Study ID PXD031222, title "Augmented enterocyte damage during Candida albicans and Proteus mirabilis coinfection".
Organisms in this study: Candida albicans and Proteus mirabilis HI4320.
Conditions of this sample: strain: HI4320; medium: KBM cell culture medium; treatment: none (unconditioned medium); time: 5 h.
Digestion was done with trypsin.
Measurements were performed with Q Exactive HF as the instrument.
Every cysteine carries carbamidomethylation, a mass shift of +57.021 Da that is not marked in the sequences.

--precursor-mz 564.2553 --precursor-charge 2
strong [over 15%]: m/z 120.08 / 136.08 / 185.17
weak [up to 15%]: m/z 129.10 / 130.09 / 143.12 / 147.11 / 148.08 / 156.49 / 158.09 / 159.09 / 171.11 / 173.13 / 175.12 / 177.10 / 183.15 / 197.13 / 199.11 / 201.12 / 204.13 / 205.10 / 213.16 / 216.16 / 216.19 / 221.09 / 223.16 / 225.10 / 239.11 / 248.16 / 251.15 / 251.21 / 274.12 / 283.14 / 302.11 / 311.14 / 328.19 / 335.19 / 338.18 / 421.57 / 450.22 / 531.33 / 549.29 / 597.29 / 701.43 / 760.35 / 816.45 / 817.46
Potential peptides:
#1 YGFYFDSTK, 0.99
Formula: C55H70N10O16 | Precursor mass error: -1.0 ppm | Bonds covered: 7 of 8 | Observed mass: 1126.496 Da | Specificity: one end was not made by the enzyme
Interpreted peaks: y1 at 147.11, y2 at 248.16, y3 at 335.19, y4 at 450.22, y5 at 597.29, y6 at 760.35, b2 at 221.09, y1-H2O at 129.10, y1-NH3 at 130.09, int. GF-CO at 177.10, int. GF at 205.10, int. FY-CO at 283.14, int. FY at 311.14, imm(F) at 120.08, imm(Y) at 136.08